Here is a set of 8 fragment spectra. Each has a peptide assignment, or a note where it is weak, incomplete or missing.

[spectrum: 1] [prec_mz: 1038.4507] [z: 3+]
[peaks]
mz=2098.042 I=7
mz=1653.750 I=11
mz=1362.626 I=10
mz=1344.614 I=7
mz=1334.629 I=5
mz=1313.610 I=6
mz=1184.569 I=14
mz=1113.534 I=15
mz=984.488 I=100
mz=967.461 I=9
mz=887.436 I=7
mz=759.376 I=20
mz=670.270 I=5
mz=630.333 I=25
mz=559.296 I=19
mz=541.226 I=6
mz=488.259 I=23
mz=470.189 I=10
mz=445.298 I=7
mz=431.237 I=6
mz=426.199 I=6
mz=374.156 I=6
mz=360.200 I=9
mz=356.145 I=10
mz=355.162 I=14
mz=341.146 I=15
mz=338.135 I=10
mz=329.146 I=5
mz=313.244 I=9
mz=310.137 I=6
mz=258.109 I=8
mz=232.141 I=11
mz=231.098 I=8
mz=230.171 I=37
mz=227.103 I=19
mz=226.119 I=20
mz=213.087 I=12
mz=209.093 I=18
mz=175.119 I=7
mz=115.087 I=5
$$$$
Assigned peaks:
mz,ion
175.119,y1
232.141,y2
360.200,y3
431.237,y4
488.259,y5
559.296,y6
630.333,y7
759.376,y8
887.436,y9
984.488,y10
1113.534,y11
1184.569,y12
1313.610,y13
1653.750,y16
2098.042,y18
374.156,b3
967.461,y10-NH3
227.103,b2-H2O
356.145,b3-H2O
1362.626,b11-H3PO4
213.087,internal PD
226.119,internal PQ
231.098,internal TE
258.109,internal QE
329.146,internal QEA
341.146,internal PDQ
355.162,internal EPQ
426.199,internal AEPQ
445.298,internal SK[+229.1629]
470.189,internal PDQE
541.226,internal PDQEA
670.270,internal PDQEAE
230.171,intact tag
Rank 1: [+42.0106]-TTESGS[+79.9663]DSESK[+229.1629]PDQEAEPQEAAGAQGR
Confidence: very low, 35%
Other candidates: [+42.0106]-TTESGSDS[+79.9663]ESK[+229.1629]PDQEAEPQEAAGAQGR (very low, 30%); [+42.0106]-TTESGSDSES[+79.9663]K[+229.1629]PDQEAEPQEAAGAQGR (very low, 20%); [+42.0106]-TTES[+79.9663]GSDSESK[+229.1629]PDQEAEPQEAAGAQGR (very low, 15%)
The peaks do not settle the modification site.

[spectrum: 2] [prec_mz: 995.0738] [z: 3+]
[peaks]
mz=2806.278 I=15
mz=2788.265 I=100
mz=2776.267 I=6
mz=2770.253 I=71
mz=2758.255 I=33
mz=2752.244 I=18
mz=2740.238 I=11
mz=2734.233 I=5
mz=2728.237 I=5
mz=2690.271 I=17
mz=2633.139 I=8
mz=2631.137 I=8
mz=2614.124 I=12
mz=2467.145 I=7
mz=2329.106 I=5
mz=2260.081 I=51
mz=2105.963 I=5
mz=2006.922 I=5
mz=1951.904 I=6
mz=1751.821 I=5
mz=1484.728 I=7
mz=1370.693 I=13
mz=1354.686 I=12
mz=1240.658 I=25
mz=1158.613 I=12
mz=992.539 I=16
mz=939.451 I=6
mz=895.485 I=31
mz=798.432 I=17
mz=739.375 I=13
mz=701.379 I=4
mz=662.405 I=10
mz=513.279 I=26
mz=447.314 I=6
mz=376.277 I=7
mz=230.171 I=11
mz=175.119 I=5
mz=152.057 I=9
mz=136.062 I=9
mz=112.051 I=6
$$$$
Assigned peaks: none made
Rank 1: unassigned

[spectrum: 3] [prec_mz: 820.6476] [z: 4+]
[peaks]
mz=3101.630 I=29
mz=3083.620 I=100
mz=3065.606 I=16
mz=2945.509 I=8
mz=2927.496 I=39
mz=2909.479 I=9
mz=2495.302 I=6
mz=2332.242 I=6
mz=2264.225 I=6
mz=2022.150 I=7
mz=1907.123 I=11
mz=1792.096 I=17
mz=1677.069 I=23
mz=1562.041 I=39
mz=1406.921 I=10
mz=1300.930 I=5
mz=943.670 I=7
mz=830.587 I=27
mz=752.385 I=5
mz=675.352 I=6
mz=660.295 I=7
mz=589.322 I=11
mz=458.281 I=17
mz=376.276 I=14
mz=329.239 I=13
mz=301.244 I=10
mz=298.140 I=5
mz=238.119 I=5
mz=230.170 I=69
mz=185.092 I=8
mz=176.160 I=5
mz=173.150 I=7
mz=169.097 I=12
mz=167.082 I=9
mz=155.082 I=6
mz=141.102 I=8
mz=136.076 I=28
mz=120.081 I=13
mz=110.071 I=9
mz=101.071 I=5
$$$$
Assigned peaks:
mz,ion
376.276,y1
830.587,y3
943.670,y4
1300.930,y5
1562.041,y7
1677.069,y8
1792.096,y9
1907.123,y10
2022.150,y11
329.239,b1
458.281,b2
589.322,b3
752.385,b4
301.244,a1
120.081,immonium F
136.076,immonium Y
230.170,intact tag
Rank 1: [+229.1629]-VEMYS[+79.9663]GS[+79.9663]DDDDDFNK[+229.1629]LPK[+229.1629]K[+229.1629]
Confidence: high, 95%

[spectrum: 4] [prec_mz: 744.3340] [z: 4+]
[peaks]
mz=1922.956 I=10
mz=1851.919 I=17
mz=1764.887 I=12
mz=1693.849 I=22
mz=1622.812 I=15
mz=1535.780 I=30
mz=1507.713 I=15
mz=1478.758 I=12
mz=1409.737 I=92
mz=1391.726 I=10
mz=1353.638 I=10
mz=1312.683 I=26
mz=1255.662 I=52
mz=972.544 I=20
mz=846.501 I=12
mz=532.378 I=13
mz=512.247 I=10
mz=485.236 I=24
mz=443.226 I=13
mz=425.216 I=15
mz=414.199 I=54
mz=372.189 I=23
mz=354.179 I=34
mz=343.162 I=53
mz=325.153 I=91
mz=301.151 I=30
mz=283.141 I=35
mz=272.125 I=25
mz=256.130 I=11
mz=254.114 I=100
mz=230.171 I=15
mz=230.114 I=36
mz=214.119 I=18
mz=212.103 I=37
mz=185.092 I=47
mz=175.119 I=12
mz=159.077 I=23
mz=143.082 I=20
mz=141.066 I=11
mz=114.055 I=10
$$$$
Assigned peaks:
mz,ion
175.119,y1
532.378,y2
846.501,y6
1353.638,y11
1507.713,y13
114.055,b1
185.092,b2
272.125,b3
343.162,b4
414.199,b5
485.236,b6
972.544,y8-H3PO4
1255.662,y11-H3PO4
1312.683,y12-H3PO4
1409.737,y13-H3PO4
254.114,b3-H2O
325.153,b4-H2O
141.066,internal AS-H2O
143.082,internal AA
159.077,internal AS
212.103,internal GPG
214.119,internal AAA
230.114,internal ASA
301.151,internal ASAA
230.171,intact tag
Rank 1: [+42.0106]-AASAAAASAAAASAASGS[+79.9663]PGPGEGS[+79.9663]AGGEK[+229.1629]R
Confidence: low, 45%
Other candidates: [+42.0106]-AASAAAASAAAASAAS[+79.9663]GSPGPGEGS[+79.9663]AGGEK[+229.1629]R (very low, 15%); [+42.0106]-AASAAAAS[+79.9663]AAAASAASGSPGPGEGS[+79.9663]AGGEK[+229.1629]R (very low, 15%); [+42.0106]-AASAAAASAAAAS[+79.9663]AASGSPGPGEGS[+79.9663]AGGEK[+229.1629]R (very low, 15%)
The peaks do not settle the modification site.

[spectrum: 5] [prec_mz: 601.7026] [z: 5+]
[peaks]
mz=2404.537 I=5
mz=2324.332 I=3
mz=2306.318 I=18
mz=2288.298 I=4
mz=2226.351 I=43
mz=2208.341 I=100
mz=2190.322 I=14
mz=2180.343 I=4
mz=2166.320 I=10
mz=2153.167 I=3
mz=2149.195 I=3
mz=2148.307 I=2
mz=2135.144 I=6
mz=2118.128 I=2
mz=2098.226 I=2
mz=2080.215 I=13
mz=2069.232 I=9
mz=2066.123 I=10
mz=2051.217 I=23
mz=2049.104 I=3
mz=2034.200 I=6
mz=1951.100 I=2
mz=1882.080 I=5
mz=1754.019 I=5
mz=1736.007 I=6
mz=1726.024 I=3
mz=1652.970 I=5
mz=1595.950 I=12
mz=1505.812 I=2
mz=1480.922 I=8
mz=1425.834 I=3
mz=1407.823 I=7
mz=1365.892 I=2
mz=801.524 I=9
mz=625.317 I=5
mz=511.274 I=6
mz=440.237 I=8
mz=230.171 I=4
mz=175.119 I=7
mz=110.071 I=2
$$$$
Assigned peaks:
mz,ion
175.119,y1
440.237,y4
511.274,y5
625.317,y6
1365.892,b6
1480.922,b7
1595.950,b8
1652.970,b9
1754.019,b10
1882.080,b11
1736.007,b10-H2O
1951.100,b12-H3PO4
2066.123,b13-H3PO4
2153.167,b14-H3PO4
1726.024,a10
110.071,immonium H
230.171,intact tag
Rank 1: [+229.1629]-LK[+229.1629]GNK[+229.1629]HDDGTQS[+79.9663]DSENAGAHR
Confidence: moderate, 80%
Other candidates: [+229.1629]-LK[+229.1629]GNK[+229.1629]HDDGTQSDS[+79.9663]ENAGAHR (very low, 10%); [+229.1629]-LK[+229.1629]GNK[+229.1629]HDDGT[+79.9663]QSDSENAGAHR (very low, 5%)
The peaks do not settle the modification site.

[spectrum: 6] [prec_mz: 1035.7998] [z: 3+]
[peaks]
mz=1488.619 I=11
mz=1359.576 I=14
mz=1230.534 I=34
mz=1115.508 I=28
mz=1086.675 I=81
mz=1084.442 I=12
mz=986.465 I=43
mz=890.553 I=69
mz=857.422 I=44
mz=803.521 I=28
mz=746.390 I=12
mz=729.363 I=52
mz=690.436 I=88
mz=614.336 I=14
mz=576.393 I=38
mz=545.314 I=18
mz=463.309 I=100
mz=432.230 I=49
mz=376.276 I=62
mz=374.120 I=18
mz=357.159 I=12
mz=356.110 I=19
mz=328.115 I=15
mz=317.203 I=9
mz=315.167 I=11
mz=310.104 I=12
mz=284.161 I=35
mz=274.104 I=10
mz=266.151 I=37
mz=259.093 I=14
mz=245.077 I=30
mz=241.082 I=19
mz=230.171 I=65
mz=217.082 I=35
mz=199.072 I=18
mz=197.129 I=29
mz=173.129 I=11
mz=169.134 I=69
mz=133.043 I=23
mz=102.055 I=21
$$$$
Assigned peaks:
mz,ion
376.276,y1
463.309,y2
576.393,y3
690.436,y4
803.521,y5
890.553,y6
1086.675,y8
317.203,b1
432.230,b2
545.314,b3
1084.442,b7
614.336,b4-H3PO4
729.363,b5-H3PO4
857.422,b6-H3PO4
986.465,b7-H3PO4
1115.508,b8-H3PO4
1230.534,b9-H3PO4
1359.576,b10-H3PO4
1488.619,b11-H3PO4
169.134,internal PV-CO
197.129,internal PV
199.072,internal ES-H2O
217.082,internal ES
241.082,internal EE-H2O
245.077,internal ED
259.093,internal EE
266.151,internal PVS-H2O
274.104,internal SEG
284.161,internal PVS
315.167,internal SIN
356.110,internal EED-H2O
357.159,internal C[+57.0215]PV
374.120,internal EED
102.055,immonium E
133.043,immonium C(cam)
230.171,intact tag
Rank 1: [+229.1629]-SDIS[+79.9663]DQEEDEESEGC[+57.0215]PVSINLSK[+229.1629]
Confidence: very high, 99%

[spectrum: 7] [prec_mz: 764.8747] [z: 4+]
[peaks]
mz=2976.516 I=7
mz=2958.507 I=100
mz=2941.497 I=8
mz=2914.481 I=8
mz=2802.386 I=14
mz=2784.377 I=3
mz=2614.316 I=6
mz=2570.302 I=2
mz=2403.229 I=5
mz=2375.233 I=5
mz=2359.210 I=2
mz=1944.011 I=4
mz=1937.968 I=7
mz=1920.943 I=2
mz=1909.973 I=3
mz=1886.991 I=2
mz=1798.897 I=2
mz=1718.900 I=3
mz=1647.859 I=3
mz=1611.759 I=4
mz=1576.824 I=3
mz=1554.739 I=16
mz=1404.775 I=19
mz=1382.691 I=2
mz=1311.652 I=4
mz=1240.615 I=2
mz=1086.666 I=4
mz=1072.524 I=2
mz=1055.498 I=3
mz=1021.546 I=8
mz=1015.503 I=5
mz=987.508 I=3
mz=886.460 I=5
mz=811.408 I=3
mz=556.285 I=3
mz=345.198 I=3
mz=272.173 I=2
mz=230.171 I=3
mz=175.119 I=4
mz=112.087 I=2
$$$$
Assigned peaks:
mz,ion
175.119,y1
345.198,b1
886.460,b7
1015.503,b8
1072.524,b9
1240.615,b11
1311.652,b12
1382.691,b13
1554.739,b15
1611.759,b16
1937.968,b19
2403.229,b24
556.285,y5-H3PO4
811.408,y8-H3PO4
1021.546,y10-H3PO4
1404.775,y14-H3PO4
1576.824,y16-H3PO4
1647.859,y17-H3PO4
1718.900,y18-H3PO4
1886.991,y20-H3PO4
1944.011,y21-H3PO4
2614.316,y28-H3PO4
1055.498,b9-NH3
1920.943,b19-NH3
2784.377,b28-H3PO4
987.508,a8
1909.973,a19
2375.233,a24
112.087,immonium R-NH3
230.171,intact tag
Rank 1: [+229.1629]-DGGGVRDEGPAAAGDGLGRPLGPTPS[+79.9663]QSR
Confidence: very low, 35%
Other candidates: [+229.1629]-DGGGVRDEGPAAAGDGLGRPLGPTPSQS[+79.9663]R (very low, 30%); [+229.1629]-DGGGVRDEGPAAAGDGLGRPLGPT[+79.9663]PSQSR (very low, 25%)
The peaks do not settle the modification site.

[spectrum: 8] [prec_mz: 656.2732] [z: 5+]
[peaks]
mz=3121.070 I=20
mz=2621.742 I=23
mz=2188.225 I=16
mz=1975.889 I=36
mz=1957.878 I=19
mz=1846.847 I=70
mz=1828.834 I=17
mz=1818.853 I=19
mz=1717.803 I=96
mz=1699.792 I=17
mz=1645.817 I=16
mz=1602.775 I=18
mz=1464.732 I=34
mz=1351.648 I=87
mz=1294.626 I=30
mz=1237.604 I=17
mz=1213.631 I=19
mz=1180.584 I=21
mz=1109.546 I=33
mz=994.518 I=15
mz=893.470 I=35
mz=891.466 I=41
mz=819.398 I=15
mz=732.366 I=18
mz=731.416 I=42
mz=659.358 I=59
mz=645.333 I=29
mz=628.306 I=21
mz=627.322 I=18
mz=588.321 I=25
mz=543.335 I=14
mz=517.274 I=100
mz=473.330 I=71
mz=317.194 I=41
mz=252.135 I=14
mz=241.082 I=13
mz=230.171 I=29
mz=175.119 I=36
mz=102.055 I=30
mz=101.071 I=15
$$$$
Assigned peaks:
mz,ion
175.119,y1
317.194,y3
645.333,y6
732.366,y7
819.398,y8
588.321,b4
659.358,b5
893.470,b7
994.518,b8
1109.546,b9
1180.584,b10
1237.604,b11
1294.626,b12
1351.648,b13
1464.732,b14
627.322,y6-H2O
628.306,y6-NH3
101.071,immonium Q
102.055,immonium E
230.171,intact tag
Rank 1: [+229.1629]-SEAAAPHTDAGGGLS[+79.9663]S[+79.9663]DEEEGTSSQAEAAR
Confidence: low, 40%
Other candidates: [+229.1629]-SEAAAPHTDAGGGLSS[+79.9663]DEEEGT[+79.9663]SSQAEAAR (very low, 30%); [+229.1629]-SEAAAPHTDAGGGLS[+79.9663]SDEEEGT[+79.9663]SSQAEAAR (very low, 30%)
The peaks do not settle the modification site.

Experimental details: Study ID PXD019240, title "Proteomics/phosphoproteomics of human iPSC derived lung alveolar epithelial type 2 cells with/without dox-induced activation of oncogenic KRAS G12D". Sample origin: Homo sapiens. Proteolysis: trypsin. Acquisition instrument: Q Exactive HF-X. Note that fragments of known charge are reported as if singly charged.